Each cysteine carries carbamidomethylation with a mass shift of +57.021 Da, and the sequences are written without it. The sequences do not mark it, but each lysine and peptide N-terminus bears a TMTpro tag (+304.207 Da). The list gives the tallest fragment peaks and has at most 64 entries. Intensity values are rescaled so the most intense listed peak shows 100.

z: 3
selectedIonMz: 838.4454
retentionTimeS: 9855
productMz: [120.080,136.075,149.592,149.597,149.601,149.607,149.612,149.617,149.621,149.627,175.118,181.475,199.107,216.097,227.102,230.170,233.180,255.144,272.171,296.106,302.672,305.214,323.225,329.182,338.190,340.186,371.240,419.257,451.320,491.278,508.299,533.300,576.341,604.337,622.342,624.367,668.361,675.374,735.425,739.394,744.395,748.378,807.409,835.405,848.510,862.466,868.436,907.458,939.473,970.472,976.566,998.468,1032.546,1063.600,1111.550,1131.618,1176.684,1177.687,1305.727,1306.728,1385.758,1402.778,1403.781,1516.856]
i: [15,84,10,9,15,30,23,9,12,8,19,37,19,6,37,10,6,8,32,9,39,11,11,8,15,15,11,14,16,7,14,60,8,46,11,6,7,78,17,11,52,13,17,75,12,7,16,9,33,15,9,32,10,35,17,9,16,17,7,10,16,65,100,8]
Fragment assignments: 1403.781 y12 13C; 136.075 imm Y; 675.374 b4; 835.405 b5; 1402.778 y12; 533.300 b2; 604.337 b3; 227.102 internal-PE; 1063.600 y9; 998.468 b6; 272.171 y2; 175.118 y1; 199.107 internal-PE-CO; 1111.550 b7; 1177.687 y10 13C; 807.409 a5; 735.425 y6; 1176.684 y10; 1385.758 y12-NH3; 340.186 internal-LPE; 970.472 a6; 419.257 b1; 508.299 y4; 848.510 y7; 622.342 y5; 305.214 whole tag; 371.240 y3; 1306.728 y11 13C; 976.566 y8; 576.341 a3; 255.144 y2-NH3; 329.182 internal-ISQ; 1305.727 y11; 668.361 internal-PEISQL; 216.097 internal-SQ
Candidate: NNAACYLPEISQLLNHVPR
How sure: very high
Modified residues: only the fixed ones
Molecular formula: C104[13C]7H178N30[15N]2O32S
Precursor mass error: -1.5 ppm
Bonds covered: 18 of 18
Protein: AarF domain-containing protein kinase 1 (Adck1, Q9D0L4)
Order taken from the database: none

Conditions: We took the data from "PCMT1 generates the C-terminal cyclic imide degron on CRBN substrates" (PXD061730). Species in the dataset: Homo sapiens and Mus musculus. Conditions of this sample: run type: fraction series; material: hippocampus; tmt channels: wild type and Crbn knockout mice (4 each); fraction: 7. The digestion used trypsin. Recorded with HCD fragmentation (instrument: Orbitrap Eclipse).